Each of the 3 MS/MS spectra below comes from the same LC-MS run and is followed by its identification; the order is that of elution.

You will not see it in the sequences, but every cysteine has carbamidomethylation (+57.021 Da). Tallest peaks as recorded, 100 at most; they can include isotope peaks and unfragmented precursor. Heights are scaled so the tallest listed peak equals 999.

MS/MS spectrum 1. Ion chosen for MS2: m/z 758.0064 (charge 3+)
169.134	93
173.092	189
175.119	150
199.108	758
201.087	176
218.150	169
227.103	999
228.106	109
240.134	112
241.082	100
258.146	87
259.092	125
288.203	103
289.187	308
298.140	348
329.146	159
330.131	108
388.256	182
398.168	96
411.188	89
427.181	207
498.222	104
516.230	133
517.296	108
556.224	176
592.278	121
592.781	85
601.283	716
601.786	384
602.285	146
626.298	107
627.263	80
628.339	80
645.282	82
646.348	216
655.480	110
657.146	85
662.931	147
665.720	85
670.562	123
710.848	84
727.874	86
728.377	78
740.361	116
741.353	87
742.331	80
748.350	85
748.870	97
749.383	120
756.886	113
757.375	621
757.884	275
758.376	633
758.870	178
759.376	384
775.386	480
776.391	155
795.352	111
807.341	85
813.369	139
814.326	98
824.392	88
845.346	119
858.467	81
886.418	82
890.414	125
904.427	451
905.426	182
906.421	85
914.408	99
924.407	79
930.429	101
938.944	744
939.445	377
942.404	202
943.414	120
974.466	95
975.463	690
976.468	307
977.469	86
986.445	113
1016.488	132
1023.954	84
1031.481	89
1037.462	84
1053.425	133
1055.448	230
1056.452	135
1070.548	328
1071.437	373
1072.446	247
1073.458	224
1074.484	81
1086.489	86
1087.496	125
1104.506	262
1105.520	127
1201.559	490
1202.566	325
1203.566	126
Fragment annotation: 218.150: y2 +AK; 289.187: y3 +A; 388.256: y4 +V; 517.296: y5 +E; 775.386: y7 +EE; 904.427: y8 +E; 975.463: y9 +A; 1104.506: y10 +E; 1201.559: y11 +P; 601.283: y11^2; 227.103: b2 +[Delta:H(2)C(2)]-EA; 298.140: b3 +A; 427.181: b4 +E; 556.224: b5 +E; 813.369: b7 +KE; 942.404: b8 +E; 886.418: y8-H2O; 1086.489: y10-H2O; 592.278: y11-H2O^2; 914.408: y16-H2O^2; 795.352: b7-H2O; 199.108: a2; 173.092: internal AE-CO; 201.087: internal AE; 240.134: internal EK-H2O; 241.082: internal EE-H2O; 258.146: internal EK; 259.092: internal EE; 330.131: internal AEE; 516.230: internal EEKE; 228.106: b2 isotope; 592.781: y11-H2O^2 isotope; 601.786: y11^2 isotope; 602.285: y11^2 2nd isotope; 776.391: y7 isotope; 905.426: y8 isotope; 943.414: b8 isotope; 976.468: y9 isotope; 977.469: y9 2nd isotope; 1202.566: y11 isotope; 1203.566: y11 2nd isotope
Call: [Delta:H(2)C(2)]-EAAEEKEEEPEAEEEEVAAK
Confidence in the match: strong, 85%
Lower-ranked matches: none
Error: +2.6 ppm
Matched intensity: 52%
Protein: Neurofilament medium polypeptide (NEFM, P07197)
Taxon: Homo sapiens
Measured neutral mass: 2270.997 Da
Order not shown by the fragments: E1-A2, K6-E7, A19-K20

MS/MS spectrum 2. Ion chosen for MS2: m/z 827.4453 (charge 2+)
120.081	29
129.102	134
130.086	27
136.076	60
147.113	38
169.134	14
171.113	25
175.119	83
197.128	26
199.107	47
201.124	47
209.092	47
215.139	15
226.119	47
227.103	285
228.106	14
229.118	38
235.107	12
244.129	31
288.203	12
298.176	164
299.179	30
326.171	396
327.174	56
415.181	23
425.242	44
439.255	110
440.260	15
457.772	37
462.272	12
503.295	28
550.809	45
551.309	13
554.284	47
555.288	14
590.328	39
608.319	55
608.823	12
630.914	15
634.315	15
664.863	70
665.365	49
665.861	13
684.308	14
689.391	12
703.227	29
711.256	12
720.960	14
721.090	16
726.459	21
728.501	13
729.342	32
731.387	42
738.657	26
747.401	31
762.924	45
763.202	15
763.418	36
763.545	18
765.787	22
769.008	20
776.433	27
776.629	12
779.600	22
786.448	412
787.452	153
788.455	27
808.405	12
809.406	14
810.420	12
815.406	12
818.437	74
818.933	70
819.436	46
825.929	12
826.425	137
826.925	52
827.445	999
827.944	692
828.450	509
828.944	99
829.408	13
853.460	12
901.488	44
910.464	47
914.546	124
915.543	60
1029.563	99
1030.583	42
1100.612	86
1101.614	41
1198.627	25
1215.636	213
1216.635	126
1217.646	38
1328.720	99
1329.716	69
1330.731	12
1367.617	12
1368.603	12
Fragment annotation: 175.119: y1 +R; 288.203: y2 +L; 503.295: y4 +SQ; 590.328: y5 +S; 689.391: y6 +V; 786.448: y7 +P; 914.546: y8 +K; 457.772: y8^2; 1029.563: y9 +D; 1100.612: y10 +A; 550.809: y10^2; 1215.636: y11 +D; 608.319: y11^2; 1328.720: y12 +I; 664.863: y12^2; 762.924: y14^2 +PV; 227.103: b2 +[Formyl]-TP; 326.171: b3 +V; 439.255: b4 +I; 554.284: b5 +D; 209.092: b2-H2O; 731.387: b14-H2O^2; 199.107: a2; 298.176: a3; 818.437: precursor-H2O^2; 827.445: precursor^2; 169.134: internal PV-CO; 197.128: internal PV; 201.124: internal ID-CO; 229.118: internal ID; 244.129: internal DK; 415.181: internal IDAD; 425.242: internal PVID; 228.106: b2 isotope; 299.179: a3 isotope; 327.174: b3 isotope; 440.260: b4 isotope; 551.309: y10^2 isotope; 555.288: b5 isotope; 608.823: y11^2 isotope; 665.365: y12^2 isotope; 665.861: y12^2 2nd isotope; 787.452: y7 isotope; 788.455: y7 2nd isotope; 818.933: precursor-H2O^2 isotope; 819.436: precursor-H2O^2 2nd isotope; 827.944: precursor^2 isotope; 828.450: precursor^2 2nd isotope; 915.543: y8 isotope; 1101.614: y10 isotope; 1216.635: y11 isotope; 1217.646: y11 2nd isotope; 1329.716: y12 isotope
Call: [Formyl]-TPVIDADKPVSSQLR
Confidence in the match: strong, 85%
Lower-ranked matches: none
Error: +1.6 ppm
Matched intensity: 81%
Protein: Cytoplasmic dynein 1 heavy chain 1 (DYNC1H1, Q14204)
Taxon: Homo sapiens
Measured neutral mass: 1652.876 Da
Order not shown by the fragments: S12-Q13

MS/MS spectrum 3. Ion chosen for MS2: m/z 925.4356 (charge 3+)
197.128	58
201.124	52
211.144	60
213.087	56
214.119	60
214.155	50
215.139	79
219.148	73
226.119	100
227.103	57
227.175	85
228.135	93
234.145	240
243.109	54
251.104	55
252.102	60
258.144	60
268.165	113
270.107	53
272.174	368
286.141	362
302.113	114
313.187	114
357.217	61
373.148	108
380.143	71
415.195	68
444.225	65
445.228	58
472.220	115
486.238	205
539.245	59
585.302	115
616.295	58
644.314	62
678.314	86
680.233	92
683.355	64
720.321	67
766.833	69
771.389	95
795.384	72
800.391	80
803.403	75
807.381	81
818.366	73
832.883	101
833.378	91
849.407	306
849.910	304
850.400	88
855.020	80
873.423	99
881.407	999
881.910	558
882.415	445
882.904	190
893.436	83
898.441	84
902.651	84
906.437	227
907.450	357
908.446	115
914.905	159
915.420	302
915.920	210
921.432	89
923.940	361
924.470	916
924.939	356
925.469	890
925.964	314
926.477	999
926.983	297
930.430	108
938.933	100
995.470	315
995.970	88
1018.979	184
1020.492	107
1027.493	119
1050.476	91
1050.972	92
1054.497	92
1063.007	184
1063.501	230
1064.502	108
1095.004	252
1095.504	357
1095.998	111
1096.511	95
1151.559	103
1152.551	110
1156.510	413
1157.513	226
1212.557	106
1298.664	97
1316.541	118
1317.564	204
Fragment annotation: 234.145: y2 +SK; 720.321: y11^2; 832.883: y13^2 +PQ; 881.407: y14^2 +P; 995.470: y16^2 +NN; 1095.004: y18^2 +AQ; 1151.559: y19^2 +L; 286.141: b3 +VAD; 472.220: b4 +W; 585.302: b5 +L; 898.441: b8 +AQN; 849.407: y14-CH4SO^2; 1050.476: y17-H2O^2; 1063.007: y18-CH4SO^2; 258.144: a3; 444.225: a4; 313.187: internal LAQ; 373.148: internal ADW; 415.195: internal DWL; 486.238: internal ADWL; 833.378: y13^2 isotope; 849.910: y14-CH4SO^2 isotope; 881.910: y14^2 isotope; 882.415: y14^2 2nd isotope; 995.970: y16^2 isotope; 1050.972: y17-H2O^2 isotope; 1063.501: y18-CH4SO^2 isotope; 1095.504: y18^2 isotope; 1095.998: y18^2 2nd isotope
Call: VADWLAQNNPPQM[Oxidation]LWERTEEDSK picked at isotope +1
Confidence in the match: strong, 90%
Lower-ranked matches: none
Matched intensity: 36%
Protein: Centrosomal protein of 170 kDa (CEP170, Q5SW79)
Taxon: Homo sapiens
Measured neutral mass: 2773.285 Da (M+1 peak)
Order not shown by the fragments: V1-D3, A6-Q7, P11-Q12, M13-D21, S22-K23

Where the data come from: The study's record names Homo sapiens and Mus musculus. Sample details: strain: hiPSC-derived induced neurons; material: induced neurons; time: 3 weeks; extract: postsynaptic density fraction. Peptides were generated by digestion with trypsin. Spectra were recorded on Q Exactive using HCD fragmentation.